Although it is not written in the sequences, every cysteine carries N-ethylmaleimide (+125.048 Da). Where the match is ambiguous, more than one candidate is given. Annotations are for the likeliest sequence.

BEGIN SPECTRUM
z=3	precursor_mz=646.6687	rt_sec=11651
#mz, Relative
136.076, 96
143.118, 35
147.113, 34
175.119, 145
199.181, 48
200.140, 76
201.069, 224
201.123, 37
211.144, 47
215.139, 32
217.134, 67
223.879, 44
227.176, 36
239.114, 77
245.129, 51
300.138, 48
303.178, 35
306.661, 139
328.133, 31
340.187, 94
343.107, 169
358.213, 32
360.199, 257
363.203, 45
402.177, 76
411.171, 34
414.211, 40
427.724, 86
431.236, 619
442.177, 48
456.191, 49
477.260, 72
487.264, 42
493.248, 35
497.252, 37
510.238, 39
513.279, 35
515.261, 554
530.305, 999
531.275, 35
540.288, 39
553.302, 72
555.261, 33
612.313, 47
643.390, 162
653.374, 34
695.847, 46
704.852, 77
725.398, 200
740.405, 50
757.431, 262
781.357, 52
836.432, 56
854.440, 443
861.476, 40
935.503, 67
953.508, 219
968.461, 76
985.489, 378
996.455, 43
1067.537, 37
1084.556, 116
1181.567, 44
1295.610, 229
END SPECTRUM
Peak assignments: y1 at 175.119 | y2 at 303.178 | y3 at 360.199 | y4 at 431.236 | y5 at 530.305 | y6 at 643.390 | y7 at 757.431 | y8 at 985.489 | y8(2+) at 493.248 | y9 at 1084.556 | b2 at 239.114 | b3 at 402.177 | b4 at 515.261 | b5 at 612.313 | b5(2+) at 306.661 | b6 at 725.398 | b6(2+) at 363.203 | b7 at 854.440 | b7(2+) at 427.724 | b8 at 953.508 | b8(2+) at 477.260 | b9 at 1181.567 | b10 at 1295.610 | b11(2+) at 704.852 | y4-NH3 at 414.211 | y5-NH3 at 513.279 | y7-NH3 at 740.405 | y8-NH3 at 968.461 | y9-NH3 at 1067.537 | b4-H2O at 497.252 | b7-H2O at 836.432 | b8-H2O at 935.503 | b11-H2O(2+) at 695.847 | a4 at 487.264 | LP internal at 211.144 | VC-CO internal at 300.138 | VC internal at 328.133 | PLE internal at 340.187 | CN internal at 343.107 | VCN internal at 442.177 | CNI internal at 456.191 | VCNI internal at 555.261 | PLEVCN internal at 781.357 | immonium Y at 136.076
Putative peptide: HTYLPLEVCNIVAGQR
Confidence in the match: 99%
Modifications: only the fixed ones | Formula: C86H136N24O25S | Precursor error: +0.7 ppm | Intensity explained: 86% | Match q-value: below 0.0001 | From protein: Protein argonaute-1 (AGO1, Q32KD4) | Residues: 445-460 | Organism: Drosophila melanogaster | Precursor neutral mass: 1936.984 Da

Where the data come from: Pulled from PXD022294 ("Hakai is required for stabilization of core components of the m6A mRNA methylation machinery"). The sample derives from Drosophila melanogaster. Experimental condition: strain: S2R+; material: cells; genotype: control knockdown (lacZ dsRNA). Cleavage enzyme: trypsin. Acquisition details: instrument Q Exactive Plus, fragmentation HCD.